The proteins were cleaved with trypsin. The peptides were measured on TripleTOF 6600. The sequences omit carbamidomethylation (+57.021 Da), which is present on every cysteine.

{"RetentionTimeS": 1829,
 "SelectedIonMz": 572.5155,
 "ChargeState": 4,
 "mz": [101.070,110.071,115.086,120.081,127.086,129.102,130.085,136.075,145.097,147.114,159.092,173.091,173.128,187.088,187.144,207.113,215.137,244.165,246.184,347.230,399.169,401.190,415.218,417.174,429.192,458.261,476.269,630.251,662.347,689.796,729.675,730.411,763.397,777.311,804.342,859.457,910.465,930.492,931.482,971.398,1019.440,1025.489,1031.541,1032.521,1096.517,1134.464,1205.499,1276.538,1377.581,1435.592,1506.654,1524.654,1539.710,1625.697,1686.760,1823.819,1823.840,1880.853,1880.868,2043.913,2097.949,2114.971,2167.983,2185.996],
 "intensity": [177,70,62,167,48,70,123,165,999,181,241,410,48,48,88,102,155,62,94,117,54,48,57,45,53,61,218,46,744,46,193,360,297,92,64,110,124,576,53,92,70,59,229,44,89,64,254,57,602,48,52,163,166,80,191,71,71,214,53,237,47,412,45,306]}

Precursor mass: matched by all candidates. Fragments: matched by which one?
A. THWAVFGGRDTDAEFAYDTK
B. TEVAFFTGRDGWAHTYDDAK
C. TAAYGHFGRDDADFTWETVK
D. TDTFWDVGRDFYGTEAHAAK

Answer: C (TAAYGHFGRDDADFTWETVK).

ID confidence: 99%
Interpreted peaks:
| m/z | ion |
|---|---|
| 110.071 | imm(H) |
| 120.081 | imm(F) |
| 129.102 | y(1)-H2O+ |
| 130.085 | y(1)-NH3+ |
| 136.075 | imm(Y) |
| 145.097 | a(2)+ |
| 147.114 | y(1)+ |
| 159.092 | imm(W) |
| 173.091 | b(2)+ |
| 246.184 | y(2)+ |
| 347.230 | y(3)+ |
| 399.169 | internal-TWE-H2O |
| 417.174 | internal-TWE |
| 458.261 | y(4)-H2O+ |
| 476.269 | y(4)+ |
| 662.347 | y(5)+ |
| 763.397 | y(6)+ |
| 804.342 | b(15)-H2O++ |
| 910.465 | y(7)+ |
| 1025.489 | y(8)+ |
| 1096.517 | y(9)+ |
| 1377.581 | b(13)+ |
| 1506.654 | b(14)-H2O+ |
| 1524.654 | b(14)+ |
| 1539.710 | y(13)+ |
| 1625.697 | b(15)+ |
| 1686.760 | y(14)+ |
| 1823.840 | y(15)+ |
| 1880.853 | y(16)+ |
| 2043.913 | y(17)+ |
| 2097.949 | y(18)-NH3+ |
| 2114.971 | y(18)+ |
| 2167.983 | y(19)-H2O+ |
| 2185.996 | y(19)+ |